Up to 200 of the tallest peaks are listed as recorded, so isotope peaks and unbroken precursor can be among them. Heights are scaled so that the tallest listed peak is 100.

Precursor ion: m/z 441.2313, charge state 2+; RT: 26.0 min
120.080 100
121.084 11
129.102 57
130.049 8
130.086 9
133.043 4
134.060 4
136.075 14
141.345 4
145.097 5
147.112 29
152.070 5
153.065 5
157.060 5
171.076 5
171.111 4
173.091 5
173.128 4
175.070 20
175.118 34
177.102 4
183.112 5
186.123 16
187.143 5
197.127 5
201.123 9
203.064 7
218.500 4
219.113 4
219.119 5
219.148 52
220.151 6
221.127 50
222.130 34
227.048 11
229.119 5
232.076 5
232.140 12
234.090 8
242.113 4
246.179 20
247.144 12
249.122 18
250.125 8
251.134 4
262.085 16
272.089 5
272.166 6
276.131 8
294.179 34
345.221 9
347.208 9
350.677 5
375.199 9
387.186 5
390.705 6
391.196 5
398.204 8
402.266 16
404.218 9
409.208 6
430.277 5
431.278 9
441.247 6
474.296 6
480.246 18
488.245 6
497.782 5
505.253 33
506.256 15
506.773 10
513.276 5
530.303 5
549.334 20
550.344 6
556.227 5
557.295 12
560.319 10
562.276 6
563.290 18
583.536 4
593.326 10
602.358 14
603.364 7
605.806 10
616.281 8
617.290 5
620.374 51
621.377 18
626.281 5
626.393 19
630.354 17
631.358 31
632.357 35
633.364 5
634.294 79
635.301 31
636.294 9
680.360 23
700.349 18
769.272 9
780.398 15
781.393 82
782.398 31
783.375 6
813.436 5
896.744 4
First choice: TC(+57.02)AFGVVK
Probability correct: 99%
Lower-ranked matches: n/a
Modified residues: carbamidomethylation on C2 | Chemical formula: C39H64N10O11S | Precursor error: +0.4 ppm | Protein match: TPR_REGION domain-containing protein (tftc-3, Q95PV7) | Residues: 718-725 | Protein's organism: Caenorhabditis elegans | Precursor neutral mass: 880.448 Da
Fragment matches: y1 at 147.112, y2 at 246.179, y4 at 402.266, y5 at 549.334, y6 at 620.374, y7 at 780.398, y7++ at 390.705, b2 at 262.085, y1-H2O at 129.102, y1-NH3 at 130.086, a2 at 234.090, internal AFG at 276.131, internal AFGV at 375.199, F immonium at 120.080, C(cam) immonium at 133.043, F immonium isotope at 121.084, y6 isotope at 621.377

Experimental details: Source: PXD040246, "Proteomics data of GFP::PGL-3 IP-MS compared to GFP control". organism=Caenorhabditis elegans. Digested with trypsin. Instrument = Orbitrap Exploris 480; fragmentation = HCD.